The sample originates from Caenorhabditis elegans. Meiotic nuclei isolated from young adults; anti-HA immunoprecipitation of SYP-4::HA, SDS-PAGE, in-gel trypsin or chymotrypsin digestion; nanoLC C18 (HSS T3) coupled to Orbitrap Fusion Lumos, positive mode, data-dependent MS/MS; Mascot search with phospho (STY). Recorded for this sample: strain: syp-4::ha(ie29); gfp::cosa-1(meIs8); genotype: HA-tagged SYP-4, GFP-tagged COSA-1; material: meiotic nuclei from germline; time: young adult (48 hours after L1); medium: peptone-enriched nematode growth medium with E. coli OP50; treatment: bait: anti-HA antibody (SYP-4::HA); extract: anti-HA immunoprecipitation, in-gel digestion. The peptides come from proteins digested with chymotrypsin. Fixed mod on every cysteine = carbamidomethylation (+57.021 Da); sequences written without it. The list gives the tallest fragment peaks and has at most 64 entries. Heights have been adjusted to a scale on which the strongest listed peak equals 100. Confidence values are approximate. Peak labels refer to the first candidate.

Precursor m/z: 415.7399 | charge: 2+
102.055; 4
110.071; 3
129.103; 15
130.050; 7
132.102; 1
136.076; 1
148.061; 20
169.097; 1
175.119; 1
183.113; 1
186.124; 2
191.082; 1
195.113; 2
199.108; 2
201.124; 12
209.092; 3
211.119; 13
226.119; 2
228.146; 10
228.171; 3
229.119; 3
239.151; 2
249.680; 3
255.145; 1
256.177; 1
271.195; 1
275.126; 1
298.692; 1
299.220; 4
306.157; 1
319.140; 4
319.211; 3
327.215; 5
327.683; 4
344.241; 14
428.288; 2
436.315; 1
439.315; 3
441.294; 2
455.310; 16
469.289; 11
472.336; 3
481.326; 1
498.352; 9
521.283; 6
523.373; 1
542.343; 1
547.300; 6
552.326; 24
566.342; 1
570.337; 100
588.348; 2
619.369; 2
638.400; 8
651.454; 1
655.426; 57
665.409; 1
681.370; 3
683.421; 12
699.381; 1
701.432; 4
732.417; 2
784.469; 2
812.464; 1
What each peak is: y1 at 148.061; b2 at 228.146; b3 at 327.215; b4 at 455.310; b5 at 570.337; b6 at 683.421; y1-18 at 130.050; b2-17 at 211.119; b5-18 at 552.326; b6-18 at 665.409; a3 at 299.220; a5 at 542.343; a6 at 655.426; int(DL-28) at 201.124; int(VK) at 228.171; int(DL) at 229.119; int(RV) at 256.177; immonium E at 102.055
Putative peptide: ARVKDLE [0.99]
Theoretical neutral mass: 829.4658 Da
Intensity explained: 67%
Protein match: Probable isocitrate dehydrogenase [NAD] subunit alpha, mitochondrial (idha-1, Q93714)
Residues: 352-358
Observed mass: 829.465 Da
Cleavage: one end was not made by the enzyme
Stretches of unproven order: A1-R2